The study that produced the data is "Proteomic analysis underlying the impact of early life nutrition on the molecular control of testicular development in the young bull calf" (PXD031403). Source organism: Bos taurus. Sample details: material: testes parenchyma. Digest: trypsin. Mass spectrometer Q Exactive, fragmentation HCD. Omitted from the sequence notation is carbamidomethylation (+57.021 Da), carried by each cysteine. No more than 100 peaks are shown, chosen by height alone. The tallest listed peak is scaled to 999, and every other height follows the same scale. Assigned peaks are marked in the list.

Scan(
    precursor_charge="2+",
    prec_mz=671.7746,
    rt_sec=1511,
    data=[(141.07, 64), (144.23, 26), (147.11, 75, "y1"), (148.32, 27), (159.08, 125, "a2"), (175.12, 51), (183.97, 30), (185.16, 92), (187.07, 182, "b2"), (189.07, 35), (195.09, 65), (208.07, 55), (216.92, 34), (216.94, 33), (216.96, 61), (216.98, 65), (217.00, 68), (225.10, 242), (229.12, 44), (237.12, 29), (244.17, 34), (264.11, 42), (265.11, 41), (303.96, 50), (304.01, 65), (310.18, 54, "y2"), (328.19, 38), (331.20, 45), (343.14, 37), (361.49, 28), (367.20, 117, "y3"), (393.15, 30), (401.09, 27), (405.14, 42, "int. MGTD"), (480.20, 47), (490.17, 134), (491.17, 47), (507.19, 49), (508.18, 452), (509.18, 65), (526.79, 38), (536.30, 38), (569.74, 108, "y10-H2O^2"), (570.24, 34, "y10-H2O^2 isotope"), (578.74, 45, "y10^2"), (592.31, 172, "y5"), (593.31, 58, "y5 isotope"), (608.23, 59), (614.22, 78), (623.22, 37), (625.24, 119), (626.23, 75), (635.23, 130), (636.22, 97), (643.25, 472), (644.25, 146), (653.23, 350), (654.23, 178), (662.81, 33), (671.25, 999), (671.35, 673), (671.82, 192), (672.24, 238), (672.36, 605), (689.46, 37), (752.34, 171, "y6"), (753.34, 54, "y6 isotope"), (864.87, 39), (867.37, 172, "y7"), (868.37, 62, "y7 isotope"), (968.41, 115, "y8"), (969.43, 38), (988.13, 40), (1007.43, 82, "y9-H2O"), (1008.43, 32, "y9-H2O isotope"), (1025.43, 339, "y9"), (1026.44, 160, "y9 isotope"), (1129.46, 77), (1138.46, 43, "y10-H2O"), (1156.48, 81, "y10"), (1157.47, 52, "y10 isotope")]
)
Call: GEMGTDCPQGYK
Match confidence: near certain
PTMs: only the fixed ones
Molecular formula: C54H83N15O21S2
Calculated mass: 1341.5329 Da
Error: +1.3 ppm
Bond coverage: 9 of 11
Protein's organism: Bos taurus
Stretches of unproven order: G1-E2, P8-Q9